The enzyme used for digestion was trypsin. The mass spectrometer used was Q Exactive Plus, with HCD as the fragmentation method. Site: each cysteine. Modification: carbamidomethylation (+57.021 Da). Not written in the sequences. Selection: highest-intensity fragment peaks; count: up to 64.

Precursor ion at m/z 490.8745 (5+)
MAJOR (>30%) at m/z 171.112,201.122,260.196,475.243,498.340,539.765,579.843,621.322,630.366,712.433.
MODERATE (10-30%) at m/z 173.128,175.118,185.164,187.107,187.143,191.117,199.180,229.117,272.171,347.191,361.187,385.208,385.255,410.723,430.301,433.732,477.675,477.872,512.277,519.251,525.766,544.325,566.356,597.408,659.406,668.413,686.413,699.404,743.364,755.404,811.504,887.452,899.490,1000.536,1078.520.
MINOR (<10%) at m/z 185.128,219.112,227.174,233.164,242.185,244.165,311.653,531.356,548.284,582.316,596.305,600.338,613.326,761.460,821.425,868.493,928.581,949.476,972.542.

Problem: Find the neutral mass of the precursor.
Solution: The m/z less the proton mass (1.00728), all multiplied by 5, is 2449.336 Da.

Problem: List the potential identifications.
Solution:
1) AGEAHRVVEEITAVREATTGLLK (near certain)

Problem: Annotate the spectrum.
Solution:
| m/z | ion |
|---|---|
| 260.196 | y2 |
| 187.143 | y3^2 |
| 430.301 | y4 |
| 544.325 | y10^2 |
| 579.843 | y11^2 |
| 630.366 | y12^2 |
| 311.653 | b6^2 |
| 361.187 | b7^2 |
| 410.723 | b8^2 |
| 949.476 | b9 |
| 475.243 | b9^2 |
| 1078.520 | b10 |
| 539.765 | b10^2 |
| 596.305 | b11^2 |
| 242.185 | y2-H2O |
| 686.413 | y7-NH3 |

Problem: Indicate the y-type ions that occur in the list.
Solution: y2, y3, y4, y10, y11 and y12.

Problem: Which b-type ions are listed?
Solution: b6, b7, b8, b9, b10 and b11.